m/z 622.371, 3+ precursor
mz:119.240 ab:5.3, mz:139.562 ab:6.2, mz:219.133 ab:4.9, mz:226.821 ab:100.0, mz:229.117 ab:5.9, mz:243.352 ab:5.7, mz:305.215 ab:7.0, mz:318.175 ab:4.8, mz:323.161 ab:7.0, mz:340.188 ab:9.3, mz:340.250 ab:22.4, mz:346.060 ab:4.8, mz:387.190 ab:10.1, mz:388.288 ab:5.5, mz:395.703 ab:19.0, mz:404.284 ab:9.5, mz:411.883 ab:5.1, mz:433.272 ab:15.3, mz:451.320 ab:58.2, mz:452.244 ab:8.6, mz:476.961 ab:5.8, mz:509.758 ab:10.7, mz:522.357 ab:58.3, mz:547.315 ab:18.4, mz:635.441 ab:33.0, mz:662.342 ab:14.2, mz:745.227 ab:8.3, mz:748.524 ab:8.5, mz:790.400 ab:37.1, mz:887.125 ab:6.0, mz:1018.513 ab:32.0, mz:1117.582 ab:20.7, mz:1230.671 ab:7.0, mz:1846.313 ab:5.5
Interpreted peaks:
internal-ID 229.117
intact tag 305.215
b1 433.272
y1 451.320
y2 522.357
b2 547.315
y3 635.441
b3 662.342
y4 748.524
b4 790.400
b6 1018.513
b7 1117.582
b8 1230.671
Top hit: [TMTpro]-QNDQIDVLLAK[TMTpro] [99%]
Molecular formula: C70[13C]14H143N17[15N]4O25; Theoretical neutral mass: 1864.0915 Da; Share of listed intensity explained: 54%; Bond coverage: 9 of 10; Measured neutral mass: 1864.091 Da; Stretches of unproven order: I5-D6

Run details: The peptides result from digestion with trypsin. Instrument: Orbitrap Fusion Lumos.